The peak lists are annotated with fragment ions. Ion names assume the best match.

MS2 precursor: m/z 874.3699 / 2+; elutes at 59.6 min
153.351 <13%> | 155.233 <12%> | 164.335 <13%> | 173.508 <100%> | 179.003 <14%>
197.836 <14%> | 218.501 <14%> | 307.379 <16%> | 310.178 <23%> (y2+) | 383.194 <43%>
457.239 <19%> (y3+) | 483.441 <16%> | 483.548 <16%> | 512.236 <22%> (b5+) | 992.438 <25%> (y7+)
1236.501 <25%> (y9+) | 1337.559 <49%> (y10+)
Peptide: [-17.0265]-QADITDEEYNEFYK - probable, 90%
Formula: C78H106N16O30; Monoisotopic mass: 1746.7261 Da; Explained intensity: 37%; Backbone bonds with an ion: 5 of 13; Protein match: HSP90B (MEDL_30224, A0A8S3SEB5); Position in protein: 12-25; Observed mass: 1746.725 Da

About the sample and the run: The material is from Mytilus edulis. The study examines a histidine-rich mussel foot protein (mefp-12) and its role in zinc-dependent assembly and curing of mussel adhesive plaques. Gel bands of mussel glue proteins were analysed by proteomics to identify proteins. Proteolytic enzyme: trypsin. Spectrometer: Orbitrap Fusion.